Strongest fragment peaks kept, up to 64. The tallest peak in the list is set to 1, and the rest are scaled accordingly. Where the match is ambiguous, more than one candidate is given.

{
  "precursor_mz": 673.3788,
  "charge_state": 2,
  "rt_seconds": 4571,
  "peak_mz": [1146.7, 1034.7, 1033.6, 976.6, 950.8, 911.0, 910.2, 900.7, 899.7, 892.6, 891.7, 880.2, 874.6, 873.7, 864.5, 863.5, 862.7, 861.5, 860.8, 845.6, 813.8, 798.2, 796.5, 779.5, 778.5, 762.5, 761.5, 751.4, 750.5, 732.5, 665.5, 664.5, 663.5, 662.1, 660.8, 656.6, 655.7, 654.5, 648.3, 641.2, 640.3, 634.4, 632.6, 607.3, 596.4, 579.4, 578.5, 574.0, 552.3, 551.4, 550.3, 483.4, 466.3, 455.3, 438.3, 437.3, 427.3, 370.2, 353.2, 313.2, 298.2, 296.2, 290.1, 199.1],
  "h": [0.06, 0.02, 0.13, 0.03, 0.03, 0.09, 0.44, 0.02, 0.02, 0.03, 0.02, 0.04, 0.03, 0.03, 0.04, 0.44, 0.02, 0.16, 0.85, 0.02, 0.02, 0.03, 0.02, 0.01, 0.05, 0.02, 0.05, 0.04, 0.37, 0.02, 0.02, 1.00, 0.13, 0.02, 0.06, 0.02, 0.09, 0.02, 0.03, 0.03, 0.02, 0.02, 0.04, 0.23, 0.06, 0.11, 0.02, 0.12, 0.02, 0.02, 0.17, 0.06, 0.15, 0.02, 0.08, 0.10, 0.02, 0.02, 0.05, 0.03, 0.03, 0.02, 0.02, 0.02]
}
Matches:
#1 QALGILSILM[Oxidation]DR (99%)
Mods: oxidation on M10 | Elemental formula: C58H104N16O18S | Theoretical neutral mass: 1344.7435 Da | Precursor error: -0.4 ppm | Matched intensity: 55% | Source protein: Glycine--tRNA ligase beta subunit (glyS, Q182B8) | Protein positions: 482-493 | Species: Clostridioides difficile | Measured neutral mass: 1344.743 Da | Order taken from the database: Q1-A2, M10-R12
Identified fragments:
437.3 y3
550.3 y4
663.5 y5
750.5 y6
863.5 y7
976.6 y8
1033.6 y9
1146.7 y10
574.0 y10++
313.2 b3
483.4 b5
596.4 b6
796.5 b8
732.5 y6-H2O
296.2 b3-NH3
353.2 b4-NH3
466.3 b5-NH3
579.4 b6-NH3
778.5 b8-H2O
891.7 b9-H2O
892.6 b9-NH3
455.3 a5
664.5 parent-H2O++
551.4 y4 M+1
751.4 y6 M+1
864.5 y7 M+1
1034.7 y9 M+1

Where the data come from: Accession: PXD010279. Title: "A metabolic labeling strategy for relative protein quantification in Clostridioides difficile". The sample originates from Clostridioides difficile 630. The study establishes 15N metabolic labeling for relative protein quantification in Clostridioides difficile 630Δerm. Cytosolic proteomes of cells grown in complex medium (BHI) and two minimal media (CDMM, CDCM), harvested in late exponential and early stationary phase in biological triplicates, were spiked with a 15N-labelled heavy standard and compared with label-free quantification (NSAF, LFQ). Sample conditions: strain: 630Δerm; material: cells; extract: cytosolic protein fraction; medium: brain heart infusion (BHI) complex medium; time: late exponential phase; internal standard: 15N-labelled cells grown on 15N-CDCM. Digestion: trypsin. Fragment spectra were generated by CID and measured on LTQ Orbitrap Velos. Low-resolution MS/MS; allow 0.5 m/z on fragment masses.